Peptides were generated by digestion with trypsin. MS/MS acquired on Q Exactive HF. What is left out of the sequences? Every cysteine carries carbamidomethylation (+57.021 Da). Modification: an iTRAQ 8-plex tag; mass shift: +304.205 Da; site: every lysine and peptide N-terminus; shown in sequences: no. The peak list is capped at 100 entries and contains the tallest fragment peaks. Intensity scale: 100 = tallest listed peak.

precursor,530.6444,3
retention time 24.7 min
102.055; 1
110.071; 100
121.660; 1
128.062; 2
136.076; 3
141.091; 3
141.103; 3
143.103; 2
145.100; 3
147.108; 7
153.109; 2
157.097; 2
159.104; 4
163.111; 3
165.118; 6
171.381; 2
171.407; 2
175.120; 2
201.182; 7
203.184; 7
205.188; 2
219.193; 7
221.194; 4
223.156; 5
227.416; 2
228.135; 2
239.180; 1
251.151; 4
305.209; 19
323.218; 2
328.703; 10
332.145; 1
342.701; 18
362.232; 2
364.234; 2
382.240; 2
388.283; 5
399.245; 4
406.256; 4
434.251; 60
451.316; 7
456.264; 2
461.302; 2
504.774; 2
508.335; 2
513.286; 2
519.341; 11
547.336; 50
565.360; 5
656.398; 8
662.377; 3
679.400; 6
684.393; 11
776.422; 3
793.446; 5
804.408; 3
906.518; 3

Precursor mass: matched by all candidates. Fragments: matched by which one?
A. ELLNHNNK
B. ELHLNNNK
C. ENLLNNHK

ELHLNNNK (B). Compare the matched b and y ions: 7 for A, 12 for B and 2 for C.

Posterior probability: 0.99
Marked peaks:
110.071: imm H
434.251: b1
547.336: b2
305.209: intact tag
342.701: b3^2
519.341: a2
684.393: b3
656.398: a3
451.316: y1
679.400: y3
565.360: y2
793.446: y4
223.156: internal LH-28
251.151: internal LH
406.256: a1
399.245: b4^2
906.518: y5
776.422: y4-17
662.377: y3-17
456.264: b5^2
504.774: b6-17^2
513.286: b6^2
228.135: internal LN
364.234: internal LHL
102.055: imm E